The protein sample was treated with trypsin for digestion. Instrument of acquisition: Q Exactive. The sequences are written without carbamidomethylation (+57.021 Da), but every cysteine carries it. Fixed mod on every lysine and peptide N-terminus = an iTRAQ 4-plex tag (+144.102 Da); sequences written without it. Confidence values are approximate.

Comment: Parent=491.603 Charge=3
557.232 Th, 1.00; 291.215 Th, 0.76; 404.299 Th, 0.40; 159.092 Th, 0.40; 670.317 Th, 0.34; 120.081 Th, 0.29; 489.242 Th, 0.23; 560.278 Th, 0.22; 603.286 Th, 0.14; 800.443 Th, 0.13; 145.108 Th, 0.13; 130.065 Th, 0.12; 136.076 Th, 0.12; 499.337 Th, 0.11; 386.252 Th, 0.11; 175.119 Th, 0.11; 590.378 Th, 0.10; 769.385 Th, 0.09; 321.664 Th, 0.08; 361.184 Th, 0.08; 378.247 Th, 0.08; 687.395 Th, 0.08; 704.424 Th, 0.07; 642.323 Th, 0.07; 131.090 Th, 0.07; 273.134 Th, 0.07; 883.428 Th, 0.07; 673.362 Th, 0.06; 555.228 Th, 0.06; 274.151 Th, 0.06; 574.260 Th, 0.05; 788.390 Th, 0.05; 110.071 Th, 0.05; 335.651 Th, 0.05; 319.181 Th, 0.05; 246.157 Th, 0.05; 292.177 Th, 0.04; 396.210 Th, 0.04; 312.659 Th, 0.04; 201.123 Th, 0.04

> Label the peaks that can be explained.
175.119 -> y1, 489.242 -> y4, 560.278 -> y5, 673.362 -> y6, 788.390 -> y7, 386.252 -> b2, 499.337 -> b3, 800.443 -> b5, 159.092 -> imm(W), 145.108 -> intact tag

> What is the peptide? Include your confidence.
LQLWDIAGQER 0.99

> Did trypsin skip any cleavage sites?
None.